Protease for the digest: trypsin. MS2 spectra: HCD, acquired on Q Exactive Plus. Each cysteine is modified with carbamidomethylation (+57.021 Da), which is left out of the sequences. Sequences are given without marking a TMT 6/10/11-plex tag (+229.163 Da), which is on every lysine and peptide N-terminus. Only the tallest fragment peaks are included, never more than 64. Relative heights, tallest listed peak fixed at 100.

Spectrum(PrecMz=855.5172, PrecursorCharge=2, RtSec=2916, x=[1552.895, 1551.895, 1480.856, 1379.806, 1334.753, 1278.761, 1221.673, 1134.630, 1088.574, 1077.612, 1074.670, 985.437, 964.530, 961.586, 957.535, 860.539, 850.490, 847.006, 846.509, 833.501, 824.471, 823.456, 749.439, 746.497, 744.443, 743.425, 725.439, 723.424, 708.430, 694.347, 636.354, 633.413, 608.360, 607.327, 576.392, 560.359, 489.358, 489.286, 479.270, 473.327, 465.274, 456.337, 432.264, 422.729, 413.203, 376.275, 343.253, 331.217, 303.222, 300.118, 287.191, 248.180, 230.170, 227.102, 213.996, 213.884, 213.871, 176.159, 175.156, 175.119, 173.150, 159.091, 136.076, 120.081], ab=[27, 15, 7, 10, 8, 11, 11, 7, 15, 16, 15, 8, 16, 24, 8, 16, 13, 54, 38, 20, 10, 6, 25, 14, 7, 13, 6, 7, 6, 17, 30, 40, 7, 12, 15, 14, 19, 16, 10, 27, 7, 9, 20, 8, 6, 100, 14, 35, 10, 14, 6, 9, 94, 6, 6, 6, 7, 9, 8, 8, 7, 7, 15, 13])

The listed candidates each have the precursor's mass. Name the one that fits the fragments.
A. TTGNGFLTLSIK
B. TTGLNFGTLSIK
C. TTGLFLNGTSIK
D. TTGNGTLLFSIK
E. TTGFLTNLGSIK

It's E: TTGFLTNLGSIK.

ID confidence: firm, 99%
What each peak is: 120.081 [imm. F], 230.170 [tag ion], 303.222 [a1], 331.217 [b1], 376.275 [y1], 432.264 [b2], 489.286 [b3], 489.358 [y2], 576.392 [y3], 608.360 [a4], 633.413 [y4], 636.354 [b4], 746.497 [y5], 749.439 [b5], 846.509 [precursor-H2O²⁺], 847.006 [precursor-NH3²⁺], 850.490 [b6], 860.539 [y6], 961.586 [y7], 964.530 [b7], 1074.670 [y8], 1077.612 [b8], 1134.630 [b9], 1221.673 [b10], 1278.761 [y10], 1334.753 [b11], 1379.806 [y11]